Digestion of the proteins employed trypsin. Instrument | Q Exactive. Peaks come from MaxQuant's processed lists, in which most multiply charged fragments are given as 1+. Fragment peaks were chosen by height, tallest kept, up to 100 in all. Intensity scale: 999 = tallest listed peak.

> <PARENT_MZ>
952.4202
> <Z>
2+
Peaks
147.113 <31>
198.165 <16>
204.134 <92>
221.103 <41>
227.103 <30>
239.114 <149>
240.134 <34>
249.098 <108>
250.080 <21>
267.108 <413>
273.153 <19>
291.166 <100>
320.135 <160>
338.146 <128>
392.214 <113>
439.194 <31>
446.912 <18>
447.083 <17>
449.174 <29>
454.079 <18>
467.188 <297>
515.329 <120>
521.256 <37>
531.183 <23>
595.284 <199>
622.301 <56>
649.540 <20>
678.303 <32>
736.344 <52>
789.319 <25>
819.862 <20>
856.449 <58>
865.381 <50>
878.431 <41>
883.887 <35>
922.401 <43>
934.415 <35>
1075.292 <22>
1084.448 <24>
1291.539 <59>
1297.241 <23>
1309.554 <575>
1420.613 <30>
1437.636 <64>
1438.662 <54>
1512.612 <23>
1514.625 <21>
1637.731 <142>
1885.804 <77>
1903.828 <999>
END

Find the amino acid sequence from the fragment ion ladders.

The precursor appears at m/z 952.4202 with charge 2+; its neutral mass is 1902.826 Da.

For the y series, read from the C-terminus and start from water plus a proton (19.018):
y1 147.113: +128.095 = K
y2 204.134: +57.021 = G
y3 291.166: +87.032 = S
y4 392.214: +101.048 = T
y5 521.256: +129.042 = E
y6 622.301: +101.045 = T
y7 736.344: +114.043 = N
y8 865.381: +129.037 = E
y 1309.554: +444.173 = a gap, left open
y 1437.636: +128.082 = K
y 1637.731: +200.095 = perhaps A + E (order unknown)
Step from the last y ion to MH+: 266.10 = perhaps E + H (order unknown)

b series, N-terminal end first, starting from the mass of a proton (1.007):
b2 267.108: +266.101 = perhaps E + H (order unknown)
b3 338.146: +71.038 = A
b4 467.188: +129.042 = E
b5 595.284: +128.096 = K
b 1512.612: +917.328 = a gap, left open

Reading, N- to C-terminus: [gap 266.101]AEK[gap 444.173]ENTETSGK (unresolved stretches are given as masses).

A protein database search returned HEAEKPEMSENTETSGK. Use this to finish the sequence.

- HE: calculated 266.102, observed 266.101
- PEMS: calculated 444.168, observed 444.173
Calculated mass 1902.827 Da; observed 1902.826 Da.

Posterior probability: 99%
Fragment matches: y(1) = 147.113 | y(2) = 204.134 | int(PE) = 227.103 | a(2) = 239.114 | b(2)-18 = 249.098 | b(2) = 267.108 | y(3)-18 = 273.153 | y(3) = 291.166 | b(3)-18 = 320.135 | b(3) = 338.146 | y(4) = 392.214 | a(4) = 439.194 | b(4)-18 = 449.174 | b(4) = 467.188 | y(5) = 521.256 | b(5) = 595.284 | y(6) = 622.301 | y(7) = 736.344 | y(8) = 865.381 | y(16)^2 = 883.887 | b(8)-18 = 934.415 | y(12)-18 = 1291.539 | y(12) = 1309.554 | y(13)-17 = 1420.613 | y(13) = 1437.636 | b(13) = 1512.612 | y(15) = 1637.731 | parent = 1903.828